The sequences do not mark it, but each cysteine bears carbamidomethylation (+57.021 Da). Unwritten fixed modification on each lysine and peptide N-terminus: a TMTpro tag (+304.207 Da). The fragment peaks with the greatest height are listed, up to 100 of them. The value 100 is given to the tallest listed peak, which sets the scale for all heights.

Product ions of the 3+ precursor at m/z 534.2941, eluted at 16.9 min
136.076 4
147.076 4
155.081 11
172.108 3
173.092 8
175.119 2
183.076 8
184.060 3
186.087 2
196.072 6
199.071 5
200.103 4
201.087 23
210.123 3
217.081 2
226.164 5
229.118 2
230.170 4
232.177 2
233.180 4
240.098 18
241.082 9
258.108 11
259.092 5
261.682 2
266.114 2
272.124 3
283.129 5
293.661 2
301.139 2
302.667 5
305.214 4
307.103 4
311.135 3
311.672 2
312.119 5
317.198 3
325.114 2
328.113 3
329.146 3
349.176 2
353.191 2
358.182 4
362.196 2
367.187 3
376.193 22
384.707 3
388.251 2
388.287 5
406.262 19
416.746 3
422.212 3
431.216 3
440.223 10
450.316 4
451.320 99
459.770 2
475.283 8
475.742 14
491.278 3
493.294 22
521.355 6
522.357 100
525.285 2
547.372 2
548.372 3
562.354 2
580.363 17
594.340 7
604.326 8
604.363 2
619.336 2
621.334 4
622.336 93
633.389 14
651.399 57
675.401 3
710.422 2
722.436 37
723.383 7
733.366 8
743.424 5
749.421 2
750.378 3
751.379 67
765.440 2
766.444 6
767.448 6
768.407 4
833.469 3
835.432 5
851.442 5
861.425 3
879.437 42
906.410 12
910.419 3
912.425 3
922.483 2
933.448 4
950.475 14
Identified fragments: 451.320 [y1 +K] | 226.164 [y1++] | 522.357 [y2 +A] | 261.682 [y2++] | 651.399 [y3 +E] | 722.436 [y4 +A] | 406.262 [b1 +T] | 493.294 [b2 +S] | 622.336 [b3 +E] | 751.379 [b4 +E] | 879.437 [b5 +Q] | 950.475 [b6 +A] | 633.389 [y3-H2O] | 317.198 [y3-H2O++] | 833.469 [y5-NH3] | 416.746 [y5-H2O++] | 475.283 [b2-H2O] | 604.326 [b3-H2O] | 733.366 [b4-H2O] | 861.425 [b5-H2O] | 933.448 [b6-NH3] | 594.340 [a3] | 723.383 [a4] | 851.442 [a5] | 922.483 [a6] | 172.108 [int. QA-CO] | 173.092 [int. AE-CO] | 183.076 [int. AE-H2O] | 199.071 [int. SE-H2O] | 200.103 [int. QA] | 201.087 [int. AE] | 217.081 [int. SE] | 240.098 [int. EQ-H2O] | 241.082 [int. EE-H2O] | 258.108 [int. EQ] | 259.092 [int. EE] | 272.124 [int. AEA] | 311.135 [int. EQA-H2O] | 329.146 [int. EQA] | 305.214 [whole tag]
Proposed sequence: TSEEQAEAK
Assignment confidence: 99%
Modified residues: only the fixed ones
Precursor error: +0.2 ppm
From protein: Geranylgeranyl transferase type-2 subunit alpha (Rabggta, Q9JHK4)
Position in protein: 9-17
Organism: Mus musculus
Measured neutral mass: 1599.860 Da
Residues whose order the peaks leave open: none

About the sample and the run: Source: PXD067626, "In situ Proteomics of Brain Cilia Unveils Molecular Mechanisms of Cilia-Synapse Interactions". Sample organism: Mus musculus. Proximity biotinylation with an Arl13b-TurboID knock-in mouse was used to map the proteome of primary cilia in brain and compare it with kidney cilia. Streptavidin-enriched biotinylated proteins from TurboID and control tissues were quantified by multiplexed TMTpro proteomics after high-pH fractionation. The proteins had been digested by trypsin. The peptide ions were fragmented by HCD.